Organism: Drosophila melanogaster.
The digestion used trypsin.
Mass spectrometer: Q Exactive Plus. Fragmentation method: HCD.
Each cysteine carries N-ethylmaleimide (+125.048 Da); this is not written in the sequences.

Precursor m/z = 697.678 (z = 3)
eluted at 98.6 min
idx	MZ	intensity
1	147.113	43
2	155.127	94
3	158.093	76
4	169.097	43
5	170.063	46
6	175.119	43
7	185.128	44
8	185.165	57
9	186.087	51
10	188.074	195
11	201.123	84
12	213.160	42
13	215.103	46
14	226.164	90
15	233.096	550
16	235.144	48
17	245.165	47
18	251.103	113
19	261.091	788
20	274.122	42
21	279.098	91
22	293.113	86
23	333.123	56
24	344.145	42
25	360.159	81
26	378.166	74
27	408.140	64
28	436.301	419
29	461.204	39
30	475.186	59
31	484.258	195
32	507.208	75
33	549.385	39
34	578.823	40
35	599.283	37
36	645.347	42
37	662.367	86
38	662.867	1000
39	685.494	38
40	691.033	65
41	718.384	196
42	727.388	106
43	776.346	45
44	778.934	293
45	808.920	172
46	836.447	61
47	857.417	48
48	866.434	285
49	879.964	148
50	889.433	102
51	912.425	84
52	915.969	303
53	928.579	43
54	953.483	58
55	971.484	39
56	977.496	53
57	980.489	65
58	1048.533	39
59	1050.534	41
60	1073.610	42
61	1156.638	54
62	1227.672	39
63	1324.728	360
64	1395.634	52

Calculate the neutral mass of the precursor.
The neutral mass is 2090.012 Da, from (m/z − 1.00728) × 3.

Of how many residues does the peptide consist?
Residue count: 17.

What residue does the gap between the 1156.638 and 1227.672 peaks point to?
The distance between the peaks is 71.034, which fits the residue mass of alanine (A), 71.037.

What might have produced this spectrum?
MEVDYEPACNEK[Label:13C(6)15N(2)]IPLAK[Label:13C(6)15N(2)]
Conf.: very strong
Other possibilities: none found

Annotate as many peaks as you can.
155.127,y1
169.097,int. PA
185.128,int. LA
215.103,int. VD
226.164,y2
233.096,a2
251.103,int. DY-CO
261.091,b2
279.098,int. DY
293.113,int. YE
344.145,int. EVD
360.159,b3
378.166,int. VDY
408.140,int. DYE
436.301,y4
461.204,int. YEPA
475.186,b4
507.208,int. EVDY
549.385,y5
578.823,y9(2+)
662.867,y11(2+)
685.494,y6
718.384,y12-H2O(2+)
727.388,y12(2+)
776.346,int. PACNEK[Label:13C(6)15N(2)]
808.920,y13(2+)
866.434,y14(2+)
915.969,y15(2+)
928.579,y8
971.484,y16-H2O(2+)
980.489,y16(2+)
1156.638,y9
1227.672,y10
1324.728,y11

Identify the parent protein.
GH11341p (Rpn5, Q9V3Z4), residues 14 to 30.

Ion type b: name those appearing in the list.
b2, b3 and b4.

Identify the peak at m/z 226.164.
You are looking at y2 at m/z 226.164, which corresponds to the last 2 residues (AK), charge 1+.

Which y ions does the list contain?
y1, y2, y4, y5, y6, y8, y9, y10, y11, y12, y13, y14, y15 and y16.